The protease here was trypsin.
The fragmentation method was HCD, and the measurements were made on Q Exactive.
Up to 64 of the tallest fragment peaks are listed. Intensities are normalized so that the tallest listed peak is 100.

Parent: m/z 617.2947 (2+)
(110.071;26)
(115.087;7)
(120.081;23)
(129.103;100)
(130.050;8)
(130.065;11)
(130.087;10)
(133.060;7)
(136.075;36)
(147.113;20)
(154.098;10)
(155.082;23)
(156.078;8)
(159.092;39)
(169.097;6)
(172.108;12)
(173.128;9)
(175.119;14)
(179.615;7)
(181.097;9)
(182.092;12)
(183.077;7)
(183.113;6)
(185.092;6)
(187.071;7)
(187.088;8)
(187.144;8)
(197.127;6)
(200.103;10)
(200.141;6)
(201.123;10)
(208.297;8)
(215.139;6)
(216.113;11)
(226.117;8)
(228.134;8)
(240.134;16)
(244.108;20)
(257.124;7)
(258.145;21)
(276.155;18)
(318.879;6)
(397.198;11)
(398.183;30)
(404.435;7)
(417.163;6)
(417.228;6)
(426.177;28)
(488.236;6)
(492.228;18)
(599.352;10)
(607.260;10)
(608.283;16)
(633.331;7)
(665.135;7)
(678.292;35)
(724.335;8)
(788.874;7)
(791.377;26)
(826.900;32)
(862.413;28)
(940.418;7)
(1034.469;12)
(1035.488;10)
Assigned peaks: 129.103 -> y1-H2O+ | 130.087 -> y1-NH3+ | 147.113 -> y1+ | 159.092 -> imm(W) | 172.108 -> a2+ | 182.092 -> b2-H2O+ | 183.077 -> b2-NH3+ | 200.103 -> b2+ | 257.124 -> b3+ | 258.145 -> y2-H2O+ | 276.155 -> y2+ | 426.177 -> b4-NH3+ | 492.228 -> y4+ | 607.260 -> y5+ | 608.283 -> prec-H2O++ | 678.292 -> y6+ | 724.335 -> b7-H2O+ | 791.377 -> y7+ | 940.418 -> b9-H2O+ | 1034.469 -> y9+
Ranked matches:
  QAGWIADTDEK (high, 99%)
PTMs: none
Elemental formula: C53H80N14O20
Monoisotopic mass: 1232.5673 Da
Precursor error: +6.1 ppm
Backbone bonds with an ion: 8 of 10
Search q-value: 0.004